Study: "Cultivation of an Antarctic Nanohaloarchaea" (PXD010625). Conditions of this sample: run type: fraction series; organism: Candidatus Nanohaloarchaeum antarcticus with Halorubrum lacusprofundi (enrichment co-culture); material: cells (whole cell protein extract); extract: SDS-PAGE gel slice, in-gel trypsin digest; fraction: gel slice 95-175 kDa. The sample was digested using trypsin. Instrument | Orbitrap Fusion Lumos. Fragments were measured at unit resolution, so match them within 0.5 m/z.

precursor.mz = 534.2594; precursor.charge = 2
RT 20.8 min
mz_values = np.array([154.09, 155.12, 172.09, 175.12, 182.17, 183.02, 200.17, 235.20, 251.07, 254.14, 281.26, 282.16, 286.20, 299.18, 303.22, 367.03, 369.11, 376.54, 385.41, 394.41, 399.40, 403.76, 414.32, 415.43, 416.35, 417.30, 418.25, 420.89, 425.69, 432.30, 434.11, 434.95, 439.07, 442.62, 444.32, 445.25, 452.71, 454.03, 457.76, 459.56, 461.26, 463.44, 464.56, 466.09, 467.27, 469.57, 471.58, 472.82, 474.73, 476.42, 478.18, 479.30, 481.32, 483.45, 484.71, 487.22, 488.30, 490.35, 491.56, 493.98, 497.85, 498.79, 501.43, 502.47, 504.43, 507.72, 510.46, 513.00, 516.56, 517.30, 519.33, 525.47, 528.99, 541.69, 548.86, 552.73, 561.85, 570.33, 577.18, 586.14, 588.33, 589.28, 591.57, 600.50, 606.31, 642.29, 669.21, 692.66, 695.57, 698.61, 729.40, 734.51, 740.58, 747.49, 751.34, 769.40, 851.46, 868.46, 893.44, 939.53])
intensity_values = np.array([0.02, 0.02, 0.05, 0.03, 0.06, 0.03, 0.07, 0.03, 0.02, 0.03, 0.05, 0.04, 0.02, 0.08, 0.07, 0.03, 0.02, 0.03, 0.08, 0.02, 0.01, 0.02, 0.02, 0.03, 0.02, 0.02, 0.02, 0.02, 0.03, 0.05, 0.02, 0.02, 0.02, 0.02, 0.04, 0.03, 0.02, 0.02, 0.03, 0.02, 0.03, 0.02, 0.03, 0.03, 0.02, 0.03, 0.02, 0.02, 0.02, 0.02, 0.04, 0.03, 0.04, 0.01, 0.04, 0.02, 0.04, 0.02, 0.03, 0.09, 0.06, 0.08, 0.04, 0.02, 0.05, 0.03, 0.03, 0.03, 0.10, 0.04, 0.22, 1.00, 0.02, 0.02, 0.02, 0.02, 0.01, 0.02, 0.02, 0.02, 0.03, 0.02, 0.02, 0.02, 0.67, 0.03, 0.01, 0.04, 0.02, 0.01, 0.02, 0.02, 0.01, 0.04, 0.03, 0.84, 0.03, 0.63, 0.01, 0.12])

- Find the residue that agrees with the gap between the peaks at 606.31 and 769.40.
  The separation is 163.09, consistent with tyrosine (Y) at residue mass 163.06.

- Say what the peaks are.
  y1 +R 175.12, y2 +Q 303.22, y3 +E 432.30, y4 +S 519.33, y5 +S 606.31, y6 +Y 769.40, y6^2+ 385.41, y7 +V 868.46, y8 +A 939.53, b2 +QA 200.17, b3 +V 299.18, y5-H2O 588.33, y6-H2O 751.34, y7-NH3 851.46, b2-H2O 182.17, b3-H2O 281.26, b4-H2O 444.32, a2 172.09, prec-H2O^2+ 525.47

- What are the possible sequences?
  * QAVYSSEQR (prob. 0.99)

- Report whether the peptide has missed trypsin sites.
  It has none.